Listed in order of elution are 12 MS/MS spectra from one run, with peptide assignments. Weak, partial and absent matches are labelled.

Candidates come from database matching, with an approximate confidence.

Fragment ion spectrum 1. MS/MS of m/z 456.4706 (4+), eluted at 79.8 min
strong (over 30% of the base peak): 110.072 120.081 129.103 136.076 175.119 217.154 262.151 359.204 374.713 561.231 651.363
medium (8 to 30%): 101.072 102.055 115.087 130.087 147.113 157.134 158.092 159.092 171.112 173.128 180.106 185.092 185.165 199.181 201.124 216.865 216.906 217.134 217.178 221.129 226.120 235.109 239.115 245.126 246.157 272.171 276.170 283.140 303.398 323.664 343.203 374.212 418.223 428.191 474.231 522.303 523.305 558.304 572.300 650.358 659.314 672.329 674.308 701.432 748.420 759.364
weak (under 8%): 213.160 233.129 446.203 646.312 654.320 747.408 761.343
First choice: D[-18.0106]GKYDLDFKSPTDPSR
Assignment confidence: likely
Alternative assignments: DGKYD[-18.0106]LDFKSPTDPSR (unlikely)
Assigned peaks for the first candidate:
  120.081 imm. F
  136.076 imm. Y
  158.092 y1-NH3
  175.119 y1
  180.106 y3 2+
  185.092 internal-SP
  245.126 y2-NH3
  262.151 y2
  276.170 internal-FK
  283.140 b3
  359.204 y3
  428.191 b4-H2O
  446.203 b4
  474.231 y4
  561.231 b5
  654.320 y6-H2O
  672.329 y6
  759.364 y7

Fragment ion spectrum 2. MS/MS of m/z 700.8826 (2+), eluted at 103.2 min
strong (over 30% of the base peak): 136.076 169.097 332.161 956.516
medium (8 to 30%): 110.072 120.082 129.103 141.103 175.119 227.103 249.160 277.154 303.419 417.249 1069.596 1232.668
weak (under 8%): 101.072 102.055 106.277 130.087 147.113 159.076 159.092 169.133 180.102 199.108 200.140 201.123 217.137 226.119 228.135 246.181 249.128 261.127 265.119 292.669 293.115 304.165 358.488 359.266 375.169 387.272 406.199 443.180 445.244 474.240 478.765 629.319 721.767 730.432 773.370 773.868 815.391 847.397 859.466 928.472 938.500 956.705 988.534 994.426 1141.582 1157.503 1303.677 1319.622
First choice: PAYLPTQQDVLR
Assignment confidence: confident
Assigned peaks:
  101.072 imm. Q
  136.076 imm. Y
  141.103 a2
  169.097 b2
  175.119 y1
  199.108 internal-PT
  249.160 internal-YL-CO
  277.154 internal-YL
  304.165 a3
  332.161 b3
  387.272 y3
  417.249 a4
  445.244 b4
  478.765 y8 2+
  859.466 y7
  938.500 y8-H2O
  956.516 y8
  1069.596 y9
  1232.668 y10

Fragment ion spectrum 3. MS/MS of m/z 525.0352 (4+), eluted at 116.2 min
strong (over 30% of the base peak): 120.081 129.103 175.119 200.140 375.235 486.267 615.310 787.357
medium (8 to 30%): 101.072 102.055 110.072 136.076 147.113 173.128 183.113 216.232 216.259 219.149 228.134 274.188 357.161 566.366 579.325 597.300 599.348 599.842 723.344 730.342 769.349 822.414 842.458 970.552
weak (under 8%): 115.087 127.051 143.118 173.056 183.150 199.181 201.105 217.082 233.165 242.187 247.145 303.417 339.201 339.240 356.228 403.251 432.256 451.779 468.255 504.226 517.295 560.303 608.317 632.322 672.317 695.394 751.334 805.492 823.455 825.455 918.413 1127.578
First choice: NLKPIKPMQFLGDEE[-18.0106]TVR
Assignment confidence: likely
Alternative assignments: NLKPIKPMQFLGDEET[-18.0106]VR (unlikely)
Assigned peaks for the first candidate:
  101.072 imm. Q
  102.055 imm. E
  120.081 imm. F
  173.056 internal-GD
  175.119 y1
  200.140 a2
  228.134 b2
  242.187 internal-LK
  274.188 y2
  339.201 b3-NH3
  339.240 internal-LKP
  356.228 b3
  357.161 y6-NH3 2+
  375.235 y3
  468.255 y4-H2O
  486.267 y4
  504.226 internal-PMQF
  517.295 b9-NH3 2+
  566.366 b5
  597.300 y5-H2O
  599.348 b10 2+
  615.310 y5
  695.394 internal-PIKPMQ
  730.342 y6
  769.349 y7-H2O
  787.357 y7

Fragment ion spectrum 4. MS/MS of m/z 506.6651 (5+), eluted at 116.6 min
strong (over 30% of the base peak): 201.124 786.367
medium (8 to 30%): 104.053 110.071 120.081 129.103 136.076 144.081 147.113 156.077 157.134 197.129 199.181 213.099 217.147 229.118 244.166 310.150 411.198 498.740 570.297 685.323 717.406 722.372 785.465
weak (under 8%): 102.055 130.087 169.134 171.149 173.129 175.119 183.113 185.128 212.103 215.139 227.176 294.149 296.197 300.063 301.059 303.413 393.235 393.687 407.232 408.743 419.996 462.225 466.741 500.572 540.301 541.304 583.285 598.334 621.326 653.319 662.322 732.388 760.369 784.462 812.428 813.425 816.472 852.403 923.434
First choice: ALSDHHVYLEGTLLKPNMVTPGH
Assignment confidence: probable
Assigned peaks:
  102.055 imm. E
  104.053 imm. M
  110.071 imm. H
  136.076 imm. Y
  156.077 y1
  157.134 a2
  185.128 b2
  213.099 y2
  244.166 a3
  310.150 y3
  411.198 y4
  462.225 b8 2+
  583.285 b10 2+
  653.319 b12-H2O 2+
  662.322 b12 2+
  760.369 b7
  852.403 y8
  923.434 b8

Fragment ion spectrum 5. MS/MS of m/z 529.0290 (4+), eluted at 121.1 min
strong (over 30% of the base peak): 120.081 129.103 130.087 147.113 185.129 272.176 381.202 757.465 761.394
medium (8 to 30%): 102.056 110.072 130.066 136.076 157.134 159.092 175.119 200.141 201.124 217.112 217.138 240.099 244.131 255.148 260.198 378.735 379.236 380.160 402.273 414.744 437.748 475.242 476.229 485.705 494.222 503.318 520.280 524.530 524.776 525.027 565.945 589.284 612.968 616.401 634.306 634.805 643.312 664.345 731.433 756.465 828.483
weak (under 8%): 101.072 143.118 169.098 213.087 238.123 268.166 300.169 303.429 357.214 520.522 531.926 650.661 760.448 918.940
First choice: QQVHVELDVAKPDLTAALK with a calcium ion in place of two protons (+37.947 Da); the site is not settled
Assignment confidence: probable
Assigned peaks:
  101.072 a1
  110.072 imm. H
  129.103 y1-H2O
  130.087 y1-NH3
  147.113 y1
  157.134 internal-AL-CO
  185.129 internal-AL
  200.141 internal-AK
  213.087 internal-PD
  238.123 b4-H2O 2+
  240.099 b2-NH3
  244.131 internal-TAA
  260.198 y2
  357.214 y7-H2O 2+
  380.160 b6 2+
  402.273 y4
  414.744 y8 2+
  475.242 b4-H2O
  476.229 b4-NH3
  485.705 b8-NH3 2+
  494.222 b8 2+
  503.318 y5
  524.530 precursor-H2O 4+
  524.776 precursor-NH3 4+
  525.027 precursor-NH3 4+ 13C
  616.401 y6
  634.306 b11-H2O 2+
  634.805 b11-NH3 2+
  643.312 b11 2+
  731.433 y7
  761.394 y14 2+
  828.483 y8
  918.940 b17-NH3 2+

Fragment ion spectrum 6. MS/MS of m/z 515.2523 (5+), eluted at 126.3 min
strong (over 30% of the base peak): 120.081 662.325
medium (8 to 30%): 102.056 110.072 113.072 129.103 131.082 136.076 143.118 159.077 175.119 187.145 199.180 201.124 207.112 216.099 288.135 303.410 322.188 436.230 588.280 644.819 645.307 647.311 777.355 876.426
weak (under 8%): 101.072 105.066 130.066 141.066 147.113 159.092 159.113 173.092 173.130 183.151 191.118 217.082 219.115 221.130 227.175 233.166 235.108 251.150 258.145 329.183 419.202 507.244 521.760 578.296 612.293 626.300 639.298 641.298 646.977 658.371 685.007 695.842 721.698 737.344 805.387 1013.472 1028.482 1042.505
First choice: GTFSQLSELHCDKLHVDPENFR
Assignment confidence: probable
Assigned peaks:
  101.072 imm. Q
  102.056 imm. E
  110.072 imm. H
  120.081 imm. F
  131.082 a2
  141.066 b2-H2O
  159.077 b2
  173.130 internal-LS-CO
  175.119 y1
  201.124 internal-LS
  207.112 internal-FS-CO
  216.099 internal-SQ
  217.082 internal-SE
  235.108 internal-FS
  251.150 internal-LH
  288.135 b3-H2O
  322.188 y2
  329.183 internal-SQL
  419.202 y3-NH3
  436.230 y3
  507.244 y8 2+
  645.307 y5-NH3
  646.977 y16 3+
  647.311 y16 3+ 13C
  662.325 y5
  777.355 y6
  805.387 y13 2+
  876.426 y7

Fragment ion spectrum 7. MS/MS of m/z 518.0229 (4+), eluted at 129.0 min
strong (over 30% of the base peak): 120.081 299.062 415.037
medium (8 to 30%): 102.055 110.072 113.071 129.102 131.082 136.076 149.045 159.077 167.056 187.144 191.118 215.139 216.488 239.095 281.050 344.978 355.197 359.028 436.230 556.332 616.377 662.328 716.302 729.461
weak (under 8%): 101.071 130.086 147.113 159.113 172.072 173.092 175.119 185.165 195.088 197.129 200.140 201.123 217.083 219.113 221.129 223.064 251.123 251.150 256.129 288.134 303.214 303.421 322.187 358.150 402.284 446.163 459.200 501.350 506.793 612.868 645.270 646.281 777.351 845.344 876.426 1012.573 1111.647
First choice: GHYTEGAELVD[-18.0106]SVLDVVRK
Assignment confidence: likely
Alternative assignments: GHYTEGAELVDS[-18.0106]VLDVVRK (unlikely)
Assigned peaks for the first candidate:
  102.055 imm. E
  110.072 imm. H
  129.102 y1-H2O
  130.086 y1-NH3
  136.076 imm. Y
  147.113 y1
  195.088 b2
  303.214 y2
  358.150 b3
  402.284 y3
  459.200 b4
  501.350 y4
  506.793 y9 2+
  556.332 y10 2+
  612.868 y11 2+
  616.377 y5
  645.270 b6
  716.302 b7
  729.461 y6
  845.344 b8
  1012.573 y9
  1111.647 y10

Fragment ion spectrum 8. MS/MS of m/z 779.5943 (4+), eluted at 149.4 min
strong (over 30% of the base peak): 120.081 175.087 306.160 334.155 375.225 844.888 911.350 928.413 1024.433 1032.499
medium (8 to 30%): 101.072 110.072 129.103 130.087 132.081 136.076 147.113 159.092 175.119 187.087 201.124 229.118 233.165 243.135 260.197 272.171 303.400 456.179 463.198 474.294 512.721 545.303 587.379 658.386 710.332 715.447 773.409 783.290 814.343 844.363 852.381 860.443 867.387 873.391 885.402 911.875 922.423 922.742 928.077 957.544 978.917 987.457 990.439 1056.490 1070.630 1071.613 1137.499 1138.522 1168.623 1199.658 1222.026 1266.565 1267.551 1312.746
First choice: FWEVISDEHGIDPSGNYVGDSDLQLER plus a calcium ion in place of two protons (+37.947 Da), site not determined
Assignment confidence: possible
Assigned peaks:
  101.072 imm. Q
  110.072 imm. H
  120.081 imm. F
  136.076 imm. Y
  159.092 imm. W
  175.119 y1
  306.160 a2
  334.155 b2
  463.198 b3
  545.303 y4
  658.386 y5
  773.409 y6
  814.343 y22 3+
  860.443 y7
  928.077 y25 3+
  928.413 y25 3+ 13C
  1032.499 y9

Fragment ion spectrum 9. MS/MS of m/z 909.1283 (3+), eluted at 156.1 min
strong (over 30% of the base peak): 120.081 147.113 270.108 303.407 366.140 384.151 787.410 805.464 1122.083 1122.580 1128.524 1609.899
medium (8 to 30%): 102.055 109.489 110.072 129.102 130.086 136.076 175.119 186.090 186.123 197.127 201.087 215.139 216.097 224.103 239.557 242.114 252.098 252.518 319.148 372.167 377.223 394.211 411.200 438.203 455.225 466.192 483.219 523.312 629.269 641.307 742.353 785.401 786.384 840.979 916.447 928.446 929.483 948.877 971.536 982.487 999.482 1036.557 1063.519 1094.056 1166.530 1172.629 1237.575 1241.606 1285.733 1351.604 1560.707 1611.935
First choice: D[-18.0106]ATNVGDEGGFAPNILENKEGLELLK
Assignment confidence: unlikely
Alternative assignments: DAT[-18.0106]NVGDEGGFAPNILENKEGLELLK (unlikely)
Assigned peaks for the first candidate:
  102.055 imm. E
  120.081 imm. F
  129.102 y1-H2O
  130.086 y1-NH3
  147.113 y1
  242.114 a3
  252.098 b3-H2O
  270.108 b3
  366.140 b4-H2O
  384.151 b4
  455.225 a5
  466.192 b5-NH3
  483.219 b5
  805.464 y14 2+
  840.979 y15 2+
  971.536 y18 2+
  1122.083 y21 2+
  1122.580 y21 2+ 13C
  1285.733 y11
  1609.899 y14

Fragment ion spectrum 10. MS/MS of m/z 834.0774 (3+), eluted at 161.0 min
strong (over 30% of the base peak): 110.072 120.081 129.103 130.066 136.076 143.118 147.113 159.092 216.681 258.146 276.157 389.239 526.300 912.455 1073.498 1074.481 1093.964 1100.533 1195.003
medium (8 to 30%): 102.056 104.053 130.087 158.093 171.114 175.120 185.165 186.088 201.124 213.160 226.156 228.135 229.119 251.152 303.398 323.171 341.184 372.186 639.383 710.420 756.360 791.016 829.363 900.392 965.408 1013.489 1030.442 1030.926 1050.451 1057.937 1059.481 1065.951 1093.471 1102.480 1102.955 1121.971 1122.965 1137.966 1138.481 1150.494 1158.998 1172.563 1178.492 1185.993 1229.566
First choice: IKWGD[-18.0106]AGAEYVVESTGVFTTMEK
Assignment confidence: unlikely
Alternative assignments: IKWGDAGAE[-18.0106]YVVESTGVFTTMEK (unlikely)
Assigned peaks for the first candidate:
  102.056 imm. E
  104.053 imm. M
  120.081 imm. F
  129.103 y1-H2O
  130.066 y2-NH3 2+
  130.087 y1-NH3
  136.076 imm. Y
  147.113 y1
  159.092 imm. W
  258.146 y2-H2O
  276.157 y2
  756.360 y6
  912.455 y8
  1013.489 y9
  1073.498 b10
  1100.533 y10
  1172.563 b11
  1229.566 y11

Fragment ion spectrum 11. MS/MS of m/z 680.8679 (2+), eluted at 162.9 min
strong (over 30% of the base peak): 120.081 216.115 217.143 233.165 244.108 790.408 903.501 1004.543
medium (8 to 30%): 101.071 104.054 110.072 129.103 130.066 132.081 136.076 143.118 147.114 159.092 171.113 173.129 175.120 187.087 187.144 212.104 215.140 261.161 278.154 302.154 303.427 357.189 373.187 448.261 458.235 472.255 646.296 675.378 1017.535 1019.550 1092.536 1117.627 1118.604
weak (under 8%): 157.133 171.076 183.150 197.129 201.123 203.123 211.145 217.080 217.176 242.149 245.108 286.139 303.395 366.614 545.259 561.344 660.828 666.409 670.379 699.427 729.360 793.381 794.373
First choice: GWLTIN[+0.9840]NIGIMK
Assignment confidence: probable
Alternative assignments: GWLTINN[+0.9840]IGIMK (unlikely)
Assigned peaks for the first candidate:
  104.054 imm. M
  129.103 y1-H2O
  147.114 y1
  159.092 imm. W
  216.115 a2
  244.108 b2
  278.154 y2
  302.154 internal-GIM
  357.189 b3
  448.261 y4
  458.235 b4
  561.344 y5
  675.378 y6
  790.408 y7
  903.501 y8
  1004.543 y9
  1117.627 y10

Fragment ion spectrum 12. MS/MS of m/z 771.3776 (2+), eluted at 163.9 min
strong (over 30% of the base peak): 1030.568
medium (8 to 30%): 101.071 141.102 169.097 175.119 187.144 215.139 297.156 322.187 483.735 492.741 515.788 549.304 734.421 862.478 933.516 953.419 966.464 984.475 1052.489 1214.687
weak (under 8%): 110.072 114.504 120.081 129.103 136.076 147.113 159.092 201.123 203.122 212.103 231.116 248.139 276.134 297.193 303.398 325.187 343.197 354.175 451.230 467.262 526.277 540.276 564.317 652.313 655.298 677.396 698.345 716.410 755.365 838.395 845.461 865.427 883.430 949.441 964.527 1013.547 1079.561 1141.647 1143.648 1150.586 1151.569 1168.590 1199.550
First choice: TIQFVDWCPTGFK
Assignment confidence: confident
Assigned peaks:
  101.071 imm. Q
  120.081 imm. F
  129.103 y1-H2O
  147.113 y1
  159.092 imm. W
  187.144 a2
  215.139 b2
  325.187 b3-H2O
  343.197 b3
  549.304 y5
  652.313 y6
  838.395 y7
  953.419 y8
  1052.489 y9
  1199.550 y10

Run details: The sample was taken from Homo sapiens. Non-targeted proteomics of post-mortem brain tissue from Parkinson's disease patients with a GBA1 mutation, idiopathic Parkinson's disease patients and matched controls. The study asks how protein levels and pathways differ between these groups across five brain regions. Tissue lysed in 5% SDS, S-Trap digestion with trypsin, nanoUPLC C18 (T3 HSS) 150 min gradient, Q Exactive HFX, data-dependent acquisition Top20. Recorded for this sample: material: brain tissue; clinical group: idiopathic Parkinson's disease. Proteins were digested with trypsin. Fragmentation was done with HCD.